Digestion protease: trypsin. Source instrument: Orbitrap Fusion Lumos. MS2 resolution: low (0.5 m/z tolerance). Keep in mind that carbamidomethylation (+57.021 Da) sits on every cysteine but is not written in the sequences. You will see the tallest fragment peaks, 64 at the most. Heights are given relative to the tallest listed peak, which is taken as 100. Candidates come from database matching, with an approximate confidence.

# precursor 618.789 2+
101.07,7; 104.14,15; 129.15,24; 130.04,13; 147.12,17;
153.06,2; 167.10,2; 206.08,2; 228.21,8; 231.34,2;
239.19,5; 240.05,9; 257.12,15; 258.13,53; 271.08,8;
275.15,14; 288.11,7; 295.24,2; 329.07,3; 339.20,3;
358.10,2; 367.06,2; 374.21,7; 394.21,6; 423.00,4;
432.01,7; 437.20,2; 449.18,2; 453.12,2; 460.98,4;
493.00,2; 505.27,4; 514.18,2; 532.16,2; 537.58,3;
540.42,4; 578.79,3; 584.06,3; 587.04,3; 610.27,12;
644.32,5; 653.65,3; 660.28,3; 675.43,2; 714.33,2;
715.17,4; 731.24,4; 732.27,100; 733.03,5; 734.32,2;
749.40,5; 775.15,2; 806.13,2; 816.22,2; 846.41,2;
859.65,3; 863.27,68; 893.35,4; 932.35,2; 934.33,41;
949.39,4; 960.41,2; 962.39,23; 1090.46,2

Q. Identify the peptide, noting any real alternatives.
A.
1. MREAEDMVQK - very strong, 99%

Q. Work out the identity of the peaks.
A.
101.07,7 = unknown; 104.14,15 = unknown; 129.15,24 = y1-18; 130.04,13 = unknown; 147.12,17 = y1;
153.06,2 = unknown; 167.10,2 = unknown; 206.08,2 = unknown; 228.21,8 = unknown; 231.34,2 = unknown;
239.19,5 = unknown; 240.05,9 = unknown; 257.12,15 = y2-18; 258.13,53 = y2-17; 271.08,8 = b2-17;
275.15,14 = y2; 288.11,7 = b2; 295.24,2 = unknown; 329.07,3 = unknown; 339.20,3 = unknown;
358.10,2 = unknown; 367.06,2 = unknown; 374.21,7 = y3; 394.21,6 = unknown; 423.00,4 = unknown;
432.01,7 = unknown; 437.20,2 = unknown; 449.18,2 = unknown; 453.12,2 = unknown; 460.98,4 = unknown;
493.00,2 = unknown; 505.27,4 = y4; 514.18,2 = unknown; 532.16,2 = unknown; 537.58,3 = unknown;
540.42,4 = unknown; 578.79,3 = unknown; 584.06,3 = unknown; 587.04,3 = unknown; 610.27,12 = unknown;
644.32,5 = unknown; 653.65,3 = unknown; 660.28,3 = unknown; 675.43,2 = unknown; 714.33,2 = b6-18;
715.17,4 = b6-17; 731.24,4 = y6-18; 732.27,100 = b6; 733.03,5 = unknown; 734.32,2 = unknown;
749.40,5 = y6; 775.15,2 = unknown; 806.13,2 = unknown; 816.22,2 = unknown; 846.41,2 = unknown;
859.65,3 = unknown; 863.27,68 = b7; 893.35,4 = unknown; 932.35,2 = y8-17; 934.33,41 = unknown;
949.39,4 = y8; 960.41,2 = unknown; 962.39,23 = b8; 1090.46,2 = b9

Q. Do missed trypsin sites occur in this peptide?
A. No cut occurred after R2, so the count is 1.